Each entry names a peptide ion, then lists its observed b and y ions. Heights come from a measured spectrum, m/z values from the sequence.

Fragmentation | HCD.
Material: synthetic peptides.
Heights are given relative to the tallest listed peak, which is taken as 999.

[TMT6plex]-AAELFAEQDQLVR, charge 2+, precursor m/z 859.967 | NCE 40
175.119(769) <y1>
274.187(120) <y2>
301.207(629) <b1>
372.244(430) <b2>
387.271(110) <y3>
501.287(919) <b3>
515.330(999) <y4>
614.371(569) <b4>
630.357(60) <y5>
758.416(140) <y6>
761.440(420) <b5>
832.477(240) <b6>
887.458(40) <y7>
958.495(90) <y8>
961.519(140) <b7>
1089.578(30) <b8>
1105.564(90) <y9>
1204.605(80) <b9>
1218.648(80) <y10>
1332.663(20) <b10>
1347.690(30) <y11>
1418.727(40) <y12>

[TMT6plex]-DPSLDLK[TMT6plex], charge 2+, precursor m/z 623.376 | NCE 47
345.197(999) <b1>
376.276(300) <y1>
442.250(40) <b2>
489.360(400) <y2>
529.282(110) <b3>
604.387(90) <y3>
642.366(30) <b4>
717.471(30) <y4>
757.393(200) <b5>
804.503(30) <y5>
870.477(10) <b6>
901.556(120) <y6>

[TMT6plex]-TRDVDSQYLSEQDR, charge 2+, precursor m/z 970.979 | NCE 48
175.119(999) <y1>
290.146(90) <y2>
331.218(150) <b1>
418.204(170) <y3>
487.319(110) <b2>
516.270(230) <b7(2+)>
547.247(30) <y4>
597.801(50) <b8(2+)>
602.346(150) <b3>
634.279(50) <y5>
701.414(50) <b4>
747.363(40) <y6>
816.441(240) <b5>
903.473(90) <b6>
910.427(30) <y7>
1031.532(80) <b7>
1125.517(70) <y9>

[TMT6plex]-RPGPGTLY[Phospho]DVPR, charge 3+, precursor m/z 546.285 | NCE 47
175.119(999) <y1>
193.639(90) <b1(2+)>
270.676(80) <b3(2+)>
272.172(709) <y2>
319.203(30) <b4(2+)>
347.714(70) <b5(2+)>
371.240(829) <y3>
386.271(180) <b1>
398.237(130) <b6(2+)>
454.779(260) <b7(2+)>
486.267(130) <y4>
576.294(110) <b8(2+)>
633.808(250) <b9(2+)>
729.297(160) <y5>
795.467(40) <b6>
842.381(90) <y6>
908.552(30) <b7>
943.428(30) <y7>

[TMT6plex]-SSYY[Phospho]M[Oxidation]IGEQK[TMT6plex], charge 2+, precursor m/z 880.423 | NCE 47
317.202(969) <b1>
376.276(519) <y1>
404.234(999) <b2>
504.334(490) <y2>
567.298(879) <b3>
633.377(120) <y3>
690.398(500) <y4>
803.482(130) <y5>
810.327(490) <b4>

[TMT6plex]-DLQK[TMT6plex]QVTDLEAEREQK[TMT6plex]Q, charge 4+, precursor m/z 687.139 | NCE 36
147.076(114) <y1>
345.197(590) <b1>
458.281(204) <b2>
459.272(295) <y5(2+)>
472.302(340) <b4(2+)>
504.334(227) <y2>
536.332(545) <b5(2+)>
559.312(409) <y7(2+)>
585.866(272) <b6(2+)>
586.340(250) <b3>
623.833(45) <y8(2+)>
632.393(182) <y3>
636.390(91) <b7(2+)>
662.374(45) <b13(3+)>
680.375(681) <y9(2+)>
693.903(999) <b8(2+)>
720.739(45) <y14(3+)>
737.889(68) <y10(2+)>
750.445(159) <b9(2+)>
761.435(159) <y4>
763.425(68) <y15(3+)>
788.412(136) <y11(2+)>
801.120(136) <y16(3+)>
814.967(227) <b10(2+)>
837.947(68) <y12(2+)>
850.485(114) <b11(2+)>
901.976(68) <y13(2+)>
915.006(68) <b12(2+)>
917.537(45) <y5>
1057.578(23) <b14(2+)>
1359.743(23) <y9>

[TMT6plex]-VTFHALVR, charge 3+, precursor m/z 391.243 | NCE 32
175.119(638) <y1>
274.187(83) <y2>
298.187(222) <y5(2+)>
329.239(264) <b1>
357.710(222) <b4(2+)>
387.271(347) <y3>
393.229(111) <b5(2+)>
430.286(736) <b2>
458.309(999) <y4>
577.355(736) <b3>
595.367(180) <y5>
843.484(42) <y7>

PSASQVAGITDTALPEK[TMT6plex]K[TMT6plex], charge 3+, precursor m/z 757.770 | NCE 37
185.092(187) <b2>
256.129(137) <b3>
343.161(112) <b4>
367.270(87) <y2(2+)>
376.276(500) <y1>
471.220(187) <b5>
480.318(462) <y4(2+)>
536.860(200) <y5(2+)>
570.288(100) <b6>
572.379(87) <y6(2+)>
622.903(312) <y7(2+)>
641.325(25) <b7>
680.416(100) <y8(2+)>
730.940(312) <y9(2+)>
733.534(112) <y2>
787.482(125) <y10(2+)>
811.431(25) <b9>
815.993(375) <y11(2+)>
851.511(425) <y12(2+)>
901.045(125) <y13(2+)>
959.629(999) <y4>
1072.713(175) <y5>
1143.750(112) <y6>
1244.798(75) <y7>
1359.825(125) <y8>
1460.872(87) <y9>

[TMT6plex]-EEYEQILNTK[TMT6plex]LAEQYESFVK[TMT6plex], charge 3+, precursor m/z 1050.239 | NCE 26
359.213(333) <b1>
376.276(999) <y1>
488.255(333) <b2>
709.445(666) <y4>
838.487(333) <y5>
853.972(666) <b10(2+)>
910.514(333) <b11(2+)>
946.032(666) <b12(2+)>
1001.551(333) <y6>
1008.064(333) <y13(2+)>
1010.554(666) <b13(2+)>
1074.583(666) <b14(2+)>
1129.609(333) <y7>
1156.115(333) <b15(2+)>

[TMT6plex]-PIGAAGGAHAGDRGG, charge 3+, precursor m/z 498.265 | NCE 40
289.162(260) <y3>
327.223(20) <b1>
335.157(390) <y7(2+)>
370.675(30) <y8(2+)>
399.186(30) <y9(2+)>
404.189(30) <y4>
427.697(50) <y10(2+)>
440.307(130) <b2>
461.210(480) <y5>
463.215(40) <y11(2+)>
481.274(30) <b9(2+)>
497.328(360) <b3>
527.245(20) <y13(2+)>
532.247(999) <y6>
568.366(480) <b4>
602.817(10) <b12(2+)>
639.403(150) <b5>
669.306(200) <y7>
696.424(140) <b6>
740.343(40) <y8>
753.446(470) <b7>
824.483(280) <b8>
854.386(110) <y10>
925.423(60) <y11>
996.461(20) <y12>
1053.482(70) <y13>
1166.566(30) <y14>

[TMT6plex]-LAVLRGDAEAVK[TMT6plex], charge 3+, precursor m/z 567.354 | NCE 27
343.254(140) <b1>
376.276(200) <y1>
391.776(130) <b5(2+)>
414.291(70) <b2>
475.344(140) <y2>
477.800(999) <b7(2+)>
513.360(80) <b3>
546.381(210) <y3>
577.840(210) <b9(2+)>
626.444(80) <b4>
675.424(130) <y4>
679.404(130) <y11(2+)>
746.461(420) <y5>
918.509(60) <y7>

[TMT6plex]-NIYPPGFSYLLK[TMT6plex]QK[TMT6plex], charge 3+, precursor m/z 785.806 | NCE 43
344.213(999) <b1>
376.276(220) <y1>
431.300(40) <y3(2+)>
457.297(679) <b2>
487.842(40) <y4(2+)>
504.334(160) <y2>
544.384(30) <y5(2+)>
620.361(500) <b3>
625.915(20) <y6(2+)>
669.431(20) <y7(2+)>
717.413(20) <b4>
742.966(10) <y8(2+)>
771.476(30) <y9(2+)>
820.003(90) <y10(2+)>
861.592(90) <y3>
868.529(100) <y11(2+)>
871.488(30) <b6>
974.676(50) <y4>
1087.760(40) <y5>
1105.588(10) <b8>
1337.856(10) <y7>
1484.924(10) <y8>
1541.946(10) <y9>